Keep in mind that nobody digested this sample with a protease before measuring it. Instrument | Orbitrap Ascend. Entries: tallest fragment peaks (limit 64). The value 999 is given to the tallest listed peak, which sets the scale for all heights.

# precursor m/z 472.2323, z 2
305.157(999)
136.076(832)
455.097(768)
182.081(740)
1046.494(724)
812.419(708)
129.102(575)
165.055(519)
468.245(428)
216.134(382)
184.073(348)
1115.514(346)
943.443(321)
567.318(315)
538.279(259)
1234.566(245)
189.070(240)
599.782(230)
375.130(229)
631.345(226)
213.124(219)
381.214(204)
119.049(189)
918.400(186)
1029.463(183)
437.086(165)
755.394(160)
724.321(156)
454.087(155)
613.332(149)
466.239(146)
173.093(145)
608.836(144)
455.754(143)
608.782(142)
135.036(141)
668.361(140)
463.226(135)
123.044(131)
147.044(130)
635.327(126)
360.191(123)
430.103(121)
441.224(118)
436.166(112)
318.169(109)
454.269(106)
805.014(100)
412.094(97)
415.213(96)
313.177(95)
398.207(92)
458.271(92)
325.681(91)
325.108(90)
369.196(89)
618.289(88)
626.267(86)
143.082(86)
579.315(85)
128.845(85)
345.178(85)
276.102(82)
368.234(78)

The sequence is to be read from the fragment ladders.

In neutral form, the 2+ precursor at m/z 472.2323 has a mass of 942.450 Da.

The y series is read from the C-terminus and starts from water plus a proton (19.018):
y1 182.081: +163.063 = Y
y3 381.214: +199.133 = a gap that could be A + K
y4 468.245: +87.031 = S
y5 567.318: +99.073 = V
y6 668.361: +101.043 = T
y7 755.394: +87.033 = S
y8 812.419: +57.025 = G
The last y ion falls 131.04 short of MH+, which corresponds to M

b ions read from the N-terminal end; the starting point is a proton (1.007):
b2 189.070: +188.063 = a gap that could be G + M, or S + T
b3 276.102: +87.032 = S

These singly charged ions give only part of the sequence: MGSTVS<199.133>Y.

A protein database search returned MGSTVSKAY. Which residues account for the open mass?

KA accounts for the 199.133 gap (calc. 199.132).
Its calculated mass is 942.448 Da, and the precursor gives 942.450.

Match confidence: firm, 99%
Matched peaks:
Y immonium: 136.076
y(1): 182.081
b(2): 189.070
b(3): 276.102
y(6)-H2O++: 325.681
internal-GSTV: 345.178
y(7)-H2O++: 369.196
y(3): 381.214
precursor-H2O++: 463.226
y(4): 468.245
y(5): 567.318
y(6): 668.361
y(7): 755.394
y(8): 812.419